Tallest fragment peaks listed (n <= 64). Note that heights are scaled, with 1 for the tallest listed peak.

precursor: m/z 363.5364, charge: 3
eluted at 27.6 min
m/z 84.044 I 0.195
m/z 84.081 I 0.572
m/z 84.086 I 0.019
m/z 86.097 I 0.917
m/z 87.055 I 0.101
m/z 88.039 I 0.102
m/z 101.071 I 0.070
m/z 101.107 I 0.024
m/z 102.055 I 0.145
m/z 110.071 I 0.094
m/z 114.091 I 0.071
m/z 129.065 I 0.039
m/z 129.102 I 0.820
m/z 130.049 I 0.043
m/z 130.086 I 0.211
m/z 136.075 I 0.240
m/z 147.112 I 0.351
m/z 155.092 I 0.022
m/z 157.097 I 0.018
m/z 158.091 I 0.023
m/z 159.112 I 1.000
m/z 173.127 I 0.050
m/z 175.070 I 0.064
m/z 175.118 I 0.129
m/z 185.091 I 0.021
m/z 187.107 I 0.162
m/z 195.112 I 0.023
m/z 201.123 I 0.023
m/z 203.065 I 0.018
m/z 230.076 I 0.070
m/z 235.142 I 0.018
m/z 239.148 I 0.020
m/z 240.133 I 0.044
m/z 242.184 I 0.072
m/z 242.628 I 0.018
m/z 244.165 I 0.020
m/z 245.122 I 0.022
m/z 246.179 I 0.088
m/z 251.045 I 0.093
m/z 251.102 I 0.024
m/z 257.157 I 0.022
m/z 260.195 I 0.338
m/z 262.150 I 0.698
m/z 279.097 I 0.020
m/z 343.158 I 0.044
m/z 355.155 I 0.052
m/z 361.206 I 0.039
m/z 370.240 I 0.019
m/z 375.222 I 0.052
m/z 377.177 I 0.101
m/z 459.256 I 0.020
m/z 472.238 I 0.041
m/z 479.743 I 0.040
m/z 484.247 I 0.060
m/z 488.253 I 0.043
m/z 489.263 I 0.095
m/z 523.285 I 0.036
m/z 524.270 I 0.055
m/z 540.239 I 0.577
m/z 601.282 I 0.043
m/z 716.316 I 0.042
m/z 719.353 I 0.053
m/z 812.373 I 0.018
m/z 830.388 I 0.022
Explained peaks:
y1 +K 147.11
y2 +L 260.20
y3 +D 375.22
y4 +N 489.26
y6 +TE 719.35
y8(2+) +KQ 488.25
b2 +LK 242.18
b3 +Q 370.24
y1-H2O 129.10
y1-NH3 130.09
y4-NH3 472.24
y5-NH3 601.28
y7-NH3 830.39
y8-NH3(2+) 479.74
b7-NH3 812.37
int. NDL 343.16
immonium E-H2O 84.04
immonium K-NH3 84.08
immonium L/I 86.10
immonium N 87.06
immonium D 88.04
immonium Q 101.07
immonium K 101.11
immonium E 102.06
Peptide candidates:
* LKQTENDLK: confident
Mods: none; Formula: C46H81N13O17; Monoisotopic mass: 1087.5873 Da; Explained intensity: 51%; Cleavages seen: 7 of 8; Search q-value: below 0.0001; Organism: Saccharomyces cerevisiae

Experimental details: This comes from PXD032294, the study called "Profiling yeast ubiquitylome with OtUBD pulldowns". Biological source: Saccharomyces cerevisiae. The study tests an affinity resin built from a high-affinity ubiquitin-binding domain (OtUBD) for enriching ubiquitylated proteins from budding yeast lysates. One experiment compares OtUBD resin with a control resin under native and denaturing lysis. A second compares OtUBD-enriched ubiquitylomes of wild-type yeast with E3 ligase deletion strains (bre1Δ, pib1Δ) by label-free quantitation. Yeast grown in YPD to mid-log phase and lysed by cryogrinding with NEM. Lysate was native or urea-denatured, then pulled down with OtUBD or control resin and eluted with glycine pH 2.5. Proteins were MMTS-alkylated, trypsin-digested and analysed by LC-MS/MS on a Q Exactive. enzyme=trypsin. MS/MS acquired on Q Exactive.